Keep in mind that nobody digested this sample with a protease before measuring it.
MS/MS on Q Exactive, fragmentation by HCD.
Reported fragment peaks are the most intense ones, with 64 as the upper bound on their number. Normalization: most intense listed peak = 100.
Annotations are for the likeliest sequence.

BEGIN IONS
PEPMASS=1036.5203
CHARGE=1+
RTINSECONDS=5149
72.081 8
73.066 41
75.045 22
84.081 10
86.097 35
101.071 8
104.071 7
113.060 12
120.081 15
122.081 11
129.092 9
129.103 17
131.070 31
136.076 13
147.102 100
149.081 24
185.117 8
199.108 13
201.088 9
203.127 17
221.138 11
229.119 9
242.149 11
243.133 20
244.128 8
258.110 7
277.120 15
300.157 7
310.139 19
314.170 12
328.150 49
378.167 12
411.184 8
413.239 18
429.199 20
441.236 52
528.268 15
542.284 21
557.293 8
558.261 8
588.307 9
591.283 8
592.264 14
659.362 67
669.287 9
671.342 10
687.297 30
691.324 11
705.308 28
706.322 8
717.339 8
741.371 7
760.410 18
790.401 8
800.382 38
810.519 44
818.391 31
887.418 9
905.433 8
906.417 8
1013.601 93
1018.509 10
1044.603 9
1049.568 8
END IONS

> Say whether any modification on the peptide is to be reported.
No, none.

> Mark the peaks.
y6 659.362
y7 760.410
b2 277.120
b3 378.167
b6 705.308
b7 818.391
b8 905.433
b5-H2O 558.261
b6-H2O 687.297
b7-H2O 800.382
b8-H2O 887.418
a7 790.401
parent-H2O 1018.509
int. TPT 300.157
int. ETP-H2O 310.139
int. ETP 328.150
int. ETPT 429.199
int. PTEI 441.236
int. PTEIS 528.268
imm. L/I 86.097
imm. F 120.081

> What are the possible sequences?
FETPTEISL
Reliability: very high

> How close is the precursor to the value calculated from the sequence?
+0.6 ppm, based on a calculated m/z of 1036.5197.

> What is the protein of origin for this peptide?
Calcium/calmodulin-dependent protein kinase type IV (CAMK4, Q16566), residues 108 to 116.